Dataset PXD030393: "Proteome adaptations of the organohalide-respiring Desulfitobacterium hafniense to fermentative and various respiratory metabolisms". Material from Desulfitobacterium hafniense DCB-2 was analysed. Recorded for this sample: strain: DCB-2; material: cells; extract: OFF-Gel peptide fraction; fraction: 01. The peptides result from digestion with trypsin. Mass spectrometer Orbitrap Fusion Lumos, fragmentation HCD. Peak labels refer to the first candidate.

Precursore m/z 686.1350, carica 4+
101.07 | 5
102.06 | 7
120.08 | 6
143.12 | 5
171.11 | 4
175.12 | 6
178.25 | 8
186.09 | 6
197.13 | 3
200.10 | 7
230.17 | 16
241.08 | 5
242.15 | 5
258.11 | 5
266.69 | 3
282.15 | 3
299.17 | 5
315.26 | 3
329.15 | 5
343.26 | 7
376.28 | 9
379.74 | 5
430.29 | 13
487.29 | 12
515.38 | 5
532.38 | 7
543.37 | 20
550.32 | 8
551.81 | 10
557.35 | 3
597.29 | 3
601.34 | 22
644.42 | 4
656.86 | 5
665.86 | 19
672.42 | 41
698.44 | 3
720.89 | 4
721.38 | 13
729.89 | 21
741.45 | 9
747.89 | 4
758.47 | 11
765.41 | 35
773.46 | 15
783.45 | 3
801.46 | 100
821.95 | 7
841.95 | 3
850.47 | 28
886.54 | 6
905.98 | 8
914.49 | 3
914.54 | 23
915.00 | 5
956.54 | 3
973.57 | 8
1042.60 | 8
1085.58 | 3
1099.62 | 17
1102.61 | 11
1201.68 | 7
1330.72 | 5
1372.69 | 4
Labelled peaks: 101.07 imm. Q; 102.06 imm. E; 143.12 internal GL-CO; 171.11 internal GL; 175.12 y1; 186.09 internal QG; 200.10 internal AQ; 230.17 cleaved tag; 242.15 internal IQ; 258.11 internal QE; 266.69 y2²⁺; 299.17 internal IQG; 315.26 a1; 329.15 internal AQE; 343.26 b1; 379.74 y4²⁺; 430.29 b2; 487.29 y6²⁺; 515.38 a3; 532.38 y2; 543.37 b3; 551.81 y7²⁺; 601.34 y8²⁺; 644.42 a4; 656.86 y9-H2O²⁺; 665.86 y9²⁺; 672.42 b4; 720.89 y10-H2O²⁺; 721.38 y10-NH3²⁺; 729.89 y10²⁺; 741.45 y4-NH3; 758.47 y4; 765.41 y11²⁺; 773.46 a5; 783.45 b5-H2O; 801.46 b5; 821.95 y12²⁺; 841.95 y13-NH3²⁺; 850.47 y13²⁺; 886.54 a6; 905.98 y14-NH3²⁺; 914.49 y14²⁺; 914.54 b6; 915.00 y14²⁺+i; 956.54 y6-NH3; 973.57 y6; 1042.60 b7; 1085.58 y7-NH3; 1099.62 b8; 1102.61 y7; 1201.68 y8; 1330.72 y9
Ranking:
1) [+229.1629]-LSIEEIQGLAQEVESQPEK[+229.1629]R - almost certain
Monoisotopic mass: 2740.5013 Da; Precursor mass error: +3.5 ppm; Intensity explained: 91%; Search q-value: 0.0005; Observed mass: 2740.511 Da; Specificity: one end was not made by the enzyme